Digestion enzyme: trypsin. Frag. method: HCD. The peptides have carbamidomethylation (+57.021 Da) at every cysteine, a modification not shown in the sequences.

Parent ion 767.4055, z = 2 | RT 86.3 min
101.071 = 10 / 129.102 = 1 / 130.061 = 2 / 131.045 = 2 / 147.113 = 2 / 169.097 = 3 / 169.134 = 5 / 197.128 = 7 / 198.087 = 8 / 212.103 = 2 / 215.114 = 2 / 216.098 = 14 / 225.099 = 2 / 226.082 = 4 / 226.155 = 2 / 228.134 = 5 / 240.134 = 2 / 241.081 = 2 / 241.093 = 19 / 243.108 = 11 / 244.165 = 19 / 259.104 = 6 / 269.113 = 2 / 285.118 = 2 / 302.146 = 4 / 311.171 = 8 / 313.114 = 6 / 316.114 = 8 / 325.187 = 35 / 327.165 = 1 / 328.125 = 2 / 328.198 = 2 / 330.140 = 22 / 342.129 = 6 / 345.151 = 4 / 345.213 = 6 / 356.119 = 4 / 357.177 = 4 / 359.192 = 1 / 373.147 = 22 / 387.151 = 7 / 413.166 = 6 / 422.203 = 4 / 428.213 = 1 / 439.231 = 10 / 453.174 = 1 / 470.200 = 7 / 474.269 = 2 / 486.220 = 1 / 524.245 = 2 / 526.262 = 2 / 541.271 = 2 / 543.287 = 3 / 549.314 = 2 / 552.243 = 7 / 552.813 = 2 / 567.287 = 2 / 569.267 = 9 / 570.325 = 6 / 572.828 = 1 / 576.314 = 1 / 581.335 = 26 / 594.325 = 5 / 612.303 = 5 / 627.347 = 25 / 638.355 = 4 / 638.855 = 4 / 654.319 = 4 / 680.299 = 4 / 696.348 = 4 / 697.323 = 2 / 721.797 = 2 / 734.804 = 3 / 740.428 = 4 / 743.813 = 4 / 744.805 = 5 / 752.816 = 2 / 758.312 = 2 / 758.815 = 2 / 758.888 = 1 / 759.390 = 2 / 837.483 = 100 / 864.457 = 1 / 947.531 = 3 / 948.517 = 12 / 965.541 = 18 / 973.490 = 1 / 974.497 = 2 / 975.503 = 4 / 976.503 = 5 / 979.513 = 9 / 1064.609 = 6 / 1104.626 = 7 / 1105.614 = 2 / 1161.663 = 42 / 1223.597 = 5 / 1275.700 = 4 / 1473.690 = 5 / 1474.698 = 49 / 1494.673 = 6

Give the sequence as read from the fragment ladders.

The 2+ precursor ion, m/z 767.4055, has neutral mass 1532.796 Da.

From a start of water plus a proton (19.018), the y ions read from the C-terminal end:
y1 147.113: +128.095 = K
y2 244.165: +97.052 = P
y3 345.213: +101.048 = T
y5 570.325: +225.112 = a gap that fits P + Q (order open)
y6 627.347: +57.022 = G
y7 740.428: +113.081 = L/I
y8 837.483: +97.055 = P
y9 965.541: +128.058 = Q
y10 1064.609: +99.068 = V
y11 1161.663: +97.054 = P
y12 1275.700: +114.037 = N
Final y -> MH+: 258.10 = a gap consistent with E + E

b series, N-terminal end first, starting from the mass of a proton (1.007):
b1 131.045: +130.038 = S with the terminal +43.01
b2 259.104: +128.059 = Q
b3 373.147: +114.043 = N
b4 470.200: +97.053 = P
b5 569.267: +99.067 = V
b6 697.323: +128.056 = Q

Putting the steps together: [Carbamyl]-SQNPVQPLG[225.112]TPK. This is not a full sequence. Each L may be isoleucine.

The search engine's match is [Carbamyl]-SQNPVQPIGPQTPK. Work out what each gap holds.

225.112 Da is PQ, whose residues add up to 225.111.
The peptide's calculated mass is 1532.795 Da.

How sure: 0.99
Ion assignments:
immonium Q	101.071
y1-H2O	129.102
b1	131.045
y1	147.113
PV-CO internal	169.134
PV internal	197.128
NP internal	212.103
QN-CO internal	215.114
y2-H2O	226.155
VQ internal	228.134
b2-H2O	241.093
QN internal	243.108
y2	244.165
b2	259.104
NPV internal	311.171
PVQ internal	325.187
PQT internal	327.165
a3	345.151
y3	345.213
b3-NH3	356.119
b3	373.147
QNPV internal	439.231
b4-NH3	453.174
b4	470.200
y9-H2O^2+	474.269
a5	541.271
b5-NH3	552.243
b5	569.267
y5	570.325
y11^2+	581.335
PIGPQT internal	594.325
y6	627.347
y12^2+	638.355
y12^2+ isotope	638.855
b6-NH3	680.299
b6	697.323
y7	740.428
parent-NH3^2+	758.888
parent-NH3^2+ isotope	759.390
y8	837.483
y9-H2O	947.531
y9-NH3	948.517
y9	965.541
y10	1064.609
y11	1161.663
y12	1275.700